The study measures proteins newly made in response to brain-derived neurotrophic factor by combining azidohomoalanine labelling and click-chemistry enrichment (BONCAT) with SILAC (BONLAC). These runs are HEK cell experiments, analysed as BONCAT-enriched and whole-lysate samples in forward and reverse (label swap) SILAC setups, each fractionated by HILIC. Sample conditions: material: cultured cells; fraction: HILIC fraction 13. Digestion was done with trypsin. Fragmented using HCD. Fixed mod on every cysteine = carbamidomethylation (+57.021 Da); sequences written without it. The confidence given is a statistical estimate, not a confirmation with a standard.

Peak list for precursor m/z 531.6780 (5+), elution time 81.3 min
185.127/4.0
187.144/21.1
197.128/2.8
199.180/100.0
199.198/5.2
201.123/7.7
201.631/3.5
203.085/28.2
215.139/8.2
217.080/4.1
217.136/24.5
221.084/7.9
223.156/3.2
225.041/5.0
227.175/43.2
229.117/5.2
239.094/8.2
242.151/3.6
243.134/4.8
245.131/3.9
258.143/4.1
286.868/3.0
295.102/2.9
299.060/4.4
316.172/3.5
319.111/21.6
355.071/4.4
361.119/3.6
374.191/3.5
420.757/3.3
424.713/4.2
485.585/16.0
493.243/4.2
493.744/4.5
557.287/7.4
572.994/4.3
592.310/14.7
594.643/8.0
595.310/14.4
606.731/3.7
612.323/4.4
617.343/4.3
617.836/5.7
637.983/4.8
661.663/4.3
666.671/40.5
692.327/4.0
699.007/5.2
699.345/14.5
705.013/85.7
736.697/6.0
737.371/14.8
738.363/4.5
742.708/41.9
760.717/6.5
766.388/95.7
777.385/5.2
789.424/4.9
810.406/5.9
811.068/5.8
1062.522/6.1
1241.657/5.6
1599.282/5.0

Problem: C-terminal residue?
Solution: R = arginine.

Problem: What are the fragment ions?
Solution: 201.631 y3^2+ | 374.191 y6^2+ | 424.713 y7^2+ | 493.243 y8^2+ | 592.310 y10^2+ | 485.585 y12^3+ | 594.643 y15^3+ | 666.671 y17^3+ | 705.013 y18^3+ | 742.708 y19^3+ | 766.388 y20^3+ | 227.175 b2 | 1062.522 b19^2+ | 777.385 b14-NH3^2+ | 199.180 a2 | 185.127 AI internal | 201.123 ID-CO internal | 203.085 MA internal | 215.139 EL-CO internal | 217.080 SE internal | 217.136 LM-CO internal | 229.117 ID internal | 243.134 EL internal | 245.131 LM internal | 493.744 y8^2+ isotope

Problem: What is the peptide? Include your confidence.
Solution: ILMAIDSELVDRDVVHTSEEARR (99%)

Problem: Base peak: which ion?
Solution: m/z 199.180, ion a2, the first 2 residues (IL), charge 1+, minus CO.